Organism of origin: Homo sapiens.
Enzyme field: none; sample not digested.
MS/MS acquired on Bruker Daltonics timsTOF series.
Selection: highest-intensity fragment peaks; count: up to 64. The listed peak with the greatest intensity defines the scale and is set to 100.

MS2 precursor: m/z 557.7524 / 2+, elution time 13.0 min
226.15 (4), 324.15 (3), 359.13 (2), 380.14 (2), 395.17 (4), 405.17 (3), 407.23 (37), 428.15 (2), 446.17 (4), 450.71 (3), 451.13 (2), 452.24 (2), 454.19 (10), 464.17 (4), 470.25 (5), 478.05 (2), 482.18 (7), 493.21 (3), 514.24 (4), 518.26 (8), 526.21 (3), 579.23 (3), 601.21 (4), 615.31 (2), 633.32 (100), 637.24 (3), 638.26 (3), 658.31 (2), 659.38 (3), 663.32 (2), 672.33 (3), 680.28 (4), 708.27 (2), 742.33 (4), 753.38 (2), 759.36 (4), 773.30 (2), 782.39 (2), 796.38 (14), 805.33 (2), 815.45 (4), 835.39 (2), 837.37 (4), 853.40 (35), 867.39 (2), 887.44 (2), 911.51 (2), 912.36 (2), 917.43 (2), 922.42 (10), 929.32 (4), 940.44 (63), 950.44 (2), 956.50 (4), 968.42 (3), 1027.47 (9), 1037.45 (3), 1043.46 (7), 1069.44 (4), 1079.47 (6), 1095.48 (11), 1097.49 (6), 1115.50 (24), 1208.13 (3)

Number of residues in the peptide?
Residues: 10.

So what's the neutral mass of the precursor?
The expression (m/z − 1.00728) × 2 evaluates to 1113.490 Da.

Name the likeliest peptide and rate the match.
1) SSSGYPEPKY (99%)

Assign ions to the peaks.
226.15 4 internal PK
324.15 3 internal PEP
359.13 2 ?
380.14 2 ?
395.17 4 ?
405.17 3 ?
407.23 37 y3
428.15 2 ?
446.17 4 ?
450.71 3 ?
451.13 2 ?
452.24 2 internal PEPK
454.19 10 a5
464.17 4 b5-H2O
470.25 5 ?
478.05 2 ?
482.18 7 b5
493.21 3 ?
514.24 4 y9²⁺
518.26 8 y4-H2O
526.21 3 ?
579.23 3 b6
601.21 4 ?
615.31 2 y5-H2O
633.32 100 y5
637.24 3 ?
638.26 3 ?
658.31 2 ?
659.38 3 ?
663.32 2 ?
672.33 3 ?
680.28 4 a7
708.27 2 b7
742.33 4 ?
753.38 2 ?
759.36 4 ?
773.30 2 ?
782.39 2 ?
796.38 14 y6
805.33 2 b8
815.45 4 ?
835.39 2 y7-H2O
837.37 4 ?
853.40 35 y7
867.39 2 ?
887.44 2 ?
911.51 2 ?
912.36 2 ?
917.43 2 ?
922.42 10 y8-H2O
929.32 4 ?
940.44 63 y8
950.44 2 ?
956.50 4 ?
968.42 3 ?
1027.47 9 y9
1037.45 3 ?
1043.46 7 ?
1069.44 4 ?
1079.47 6 ?
1095.48 11 ?
1097.49 6 ?
1115.50 24 ?
1208.13 3 ?

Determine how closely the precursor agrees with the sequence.
The m/z should be 557.7562 in theory, so the error is -6.8 ppm.

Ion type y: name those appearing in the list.
y3, y5, y6, y7, y8 and y9.

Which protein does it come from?
E3 ubiquitin-protein ligase Praja-1 (PJA1, Q8NG27), residues 312 to 321.

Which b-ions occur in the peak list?
b5, b6, b7 and b8.